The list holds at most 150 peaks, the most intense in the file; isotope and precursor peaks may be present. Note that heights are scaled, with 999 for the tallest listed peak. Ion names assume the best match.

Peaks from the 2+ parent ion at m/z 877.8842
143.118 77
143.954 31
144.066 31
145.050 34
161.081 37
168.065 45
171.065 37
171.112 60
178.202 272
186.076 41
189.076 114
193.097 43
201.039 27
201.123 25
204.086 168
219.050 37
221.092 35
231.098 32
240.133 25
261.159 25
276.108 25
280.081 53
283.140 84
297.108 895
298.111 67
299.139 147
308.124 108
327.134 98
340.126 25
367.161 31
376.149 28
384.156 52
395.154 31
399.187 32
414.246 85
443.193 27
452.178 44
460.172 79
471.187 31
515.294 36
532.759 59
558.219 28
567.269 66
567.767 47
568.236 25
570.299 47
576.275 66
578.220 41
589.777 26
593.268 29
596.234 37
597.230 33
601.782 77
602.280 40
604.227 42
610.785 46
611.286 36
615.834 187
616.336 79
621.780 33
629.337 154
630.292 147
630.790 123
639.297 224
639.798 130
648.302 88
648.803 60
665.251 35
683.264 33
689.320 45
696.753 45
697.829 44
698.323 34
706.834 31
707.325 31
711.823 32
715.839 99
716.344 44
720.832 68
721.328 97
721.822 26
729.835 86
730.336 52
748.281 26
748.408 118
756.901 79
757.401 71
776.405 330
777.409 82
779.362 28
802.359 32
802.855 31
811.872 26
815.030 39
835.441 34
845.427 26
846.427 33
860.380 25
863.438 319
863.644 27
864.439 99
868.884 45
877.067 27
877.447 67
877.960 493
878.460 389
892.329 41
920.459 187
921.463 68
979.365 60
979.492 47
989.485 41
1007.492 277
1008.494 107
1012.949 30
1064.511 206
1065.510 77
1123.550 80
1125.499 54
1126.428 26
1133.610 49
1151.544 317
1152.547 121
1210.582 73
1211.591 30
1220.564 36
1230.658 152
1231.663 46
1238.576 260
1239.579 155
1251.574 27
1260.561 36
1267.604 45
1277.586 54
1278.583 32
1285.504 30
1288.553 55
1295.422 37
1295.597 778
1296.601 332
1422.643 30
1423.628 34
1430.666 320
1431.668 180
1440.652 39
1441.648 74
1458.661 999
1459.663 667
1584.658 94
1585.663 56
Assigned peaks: 143.118 (a_2) | 171.112 (b_2) | 193.097 (int(GY-CO)) | 221.092 (int(GY)) | 240.133 (b_3-H2O) | 297.108 (y_2) | 298.111 (y_2 13C) | 299.139 (int(YY-CO)) | 308.124 (int(SGY)) | 327.134 (int(YY)) | 384.156 (int(GYY)) | 395.154 (int(SSGY)) | 414.246 (b_4) | 460.172 (y_3) | 471.187 (int(SGYY)) | 515.294 (b_5) | 532.759 (b_11 2+) | 567.269 (b_12-H2O 2+) | 567.767 (b_12-H2O 2+ 13C) | 576.275 (b_12 2+) | 604.227 (y_5) | 610.785 (b_13-H2O 2+) | 611.286 (b_13-H2O 2+ 13C) | 629.337 (b_6) | 639.297 (b_14-H2O 2+) | 639.798 (b_14-H2O 2+ 13C) | 648.302 (b_14 2+) | 648.803 (b_14 2+ 13C) | 720.832 (b_15-H2O 2+) | 721.328 (b_15-NH3 2+) | 729.835 (b_15 2+) | 730.336 (b_15 2+ 13C) | 748.281 (y_7) | 748.408 (a_7) | 776.405 (b_7) | 777.409 (b_7 13C) | 802.359 (b_16-H2O 2+) | 802.855 (b_16-H2O 2+ 13C) | 835.441 (a_8) | 845.427 (b_8-H2O) | 863.438 (b_8) | 864.439 (b_8 13C) | 868.884 (precursor-H2O 2+) | 892.329 (y_9) | 920.459 (b_9) | 921.463 (b_9 13C) | 979.365 (y_10) | 979.492 (a_10) | 989.485 (b_10-H2O) | 1007.492 (b_10) | 1008.494 (b_10 13C) | 1064.511 (b_11) | 1065.510 (b_11 13C) | 1123.550 (a_12) | 1126.428 (y_11) | 1151.544 (b_12) | 1152.547 (b_12 13C) | 1210.582 (a_13) | 1211.591 (a_13 13C) | 1220.564 (b_13-H2O) | 1238.576 (b_13) | 1239.579 (b_13 13C) | 1267.604 (a_14) | 1277.586 (b_14-H2O) | 1278.583 (b_14-H2O 13C) | 1295.597 (b_14) | 1296.601 (b_14 13C) | 1430.666 (a_15) | 1431.668 (a_15 13C) | 1440.652 (b_15-H2O) | 1441.648 (b_15-NH3) | 1458.661 (b_15) | 1459.663 (b_15 13C) | 1584.658 (y_15) | 1585.663 (y_15 13C)
First choice: AVSRTNFSGSGSSGYYD - very strong
Modified residues: none
Backbone bonds with an ion: 13 of 16
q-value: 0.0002
Neutral mass: 1753.754 Da

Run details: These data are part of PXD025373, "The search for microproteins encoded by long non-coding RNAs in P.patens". Sample: Physcomitrium patens. Sample details: material: gametophore; extract: endogenous peptides. Measurement was carried out with no protease digestion. Acquired on Q Exactive HF with HCD.